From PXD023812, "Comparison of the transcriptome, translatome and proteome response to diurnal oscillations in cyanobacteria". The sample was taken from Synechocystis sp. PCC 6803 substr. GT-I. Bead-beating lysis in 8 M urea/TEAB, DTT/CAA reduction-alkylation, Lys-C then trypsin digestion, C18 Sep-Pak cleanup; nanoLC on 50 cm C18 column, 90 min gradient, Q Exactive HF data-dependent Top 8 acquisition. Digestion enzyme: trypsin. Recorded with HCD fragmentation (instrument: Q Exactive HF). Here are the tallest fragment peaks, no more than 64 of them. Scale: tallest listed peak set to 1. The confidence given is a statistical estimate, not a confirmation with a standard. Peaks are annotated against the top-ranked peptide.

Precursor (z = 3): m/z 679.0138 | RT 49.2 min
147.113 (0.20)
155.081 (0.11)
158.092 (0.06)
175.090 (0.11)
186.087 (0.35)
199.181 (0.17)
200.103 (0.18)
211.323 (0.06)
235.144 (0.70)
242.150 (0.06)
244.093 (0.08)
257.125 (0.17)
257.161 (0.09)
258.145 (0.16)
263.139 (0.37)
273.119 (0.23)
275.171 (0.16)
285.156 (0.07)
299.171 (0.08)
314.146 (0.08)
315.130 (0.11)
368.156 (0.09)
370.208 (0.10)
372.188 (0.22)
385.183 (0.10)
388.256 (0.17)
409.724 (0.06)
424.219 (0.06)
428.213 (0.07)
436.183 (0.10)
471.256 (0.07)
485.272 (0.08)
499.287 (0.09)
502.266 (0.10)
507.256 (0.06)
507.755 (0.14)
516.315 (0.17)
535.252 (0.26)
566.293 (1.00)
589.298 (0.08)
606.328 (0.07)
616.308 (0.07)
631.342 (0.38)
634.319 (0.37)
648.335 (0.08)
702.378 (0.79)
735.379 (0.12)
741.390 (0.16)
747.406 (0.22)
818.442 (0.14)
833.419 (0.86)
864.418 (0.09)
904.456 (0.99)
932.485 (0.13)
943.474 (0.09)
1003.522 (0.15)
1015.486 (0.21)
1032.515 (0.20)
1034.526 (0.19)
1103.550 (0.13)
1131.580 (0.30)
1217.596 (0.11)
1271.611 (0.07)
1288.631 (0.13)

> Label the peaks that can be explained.
y1 +K (147.113), y2 +Q (275.171), y3 +L (388.256), y4 +Q (516.315), y5 +D (631.342), y6 +A (702.378), y7 +M (833.419), y8 +A (904.456), y9 +Q (1032.515), y10 +A (1103.550), y11 +N (1217.596), y12 +A (1288.631), b2 +VY (263.139), b5 +SGQ (535.252), b6 +V (634.319), b7 +I (747.406), b8 +A (818.442), b9 +N (932.485), b10 +A (1003.522), b11 +Q (1131.580), y2-H2O (257.161), y2-NH3 (258.145), y4-NH3 (499.287), y9-NH3 (1015.486), y9-H2O^2 (507.755), y12-NH3 (1271.611), b6-H2O (616.308), a2 (235.144), a5 (507.256), a6 (606.328), internal-GQ-CO (158.092), internal-GQ (186.087), internal-AQ (200.103), internal-QL (242.150), internal-DQ (244.093), internal-ANA (257.125), internal-SGQ (273.119), internal-GQV (285.156), internal-IAN (299.171), internal-NAQ (314.146), internal-ADQ (315.130), internal-QLQ (370.208), internal-SGQV (372.188), internal-ANAQ (385.183), internal-ADQL (428.213), internal-YSGQ (436.183)

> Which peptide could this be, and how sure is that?
VYSGQVIANAQAMADQLQK
Estimated probability: 0.99

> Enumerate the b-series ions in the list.
b2, b5, b6, b7, b8, b9, b10 and b11.

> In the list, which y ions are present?
y1, y2, y3, y4, y5, y6, y7, y8, y9, y10, y11 and y12.

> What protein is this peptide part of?
Serine hydroxymethyltransferase (glyA, P77962), residues 286 to 304.

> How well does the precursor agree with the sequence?
The error is -0.4 ppm, given a calculated m/z of 679.0141.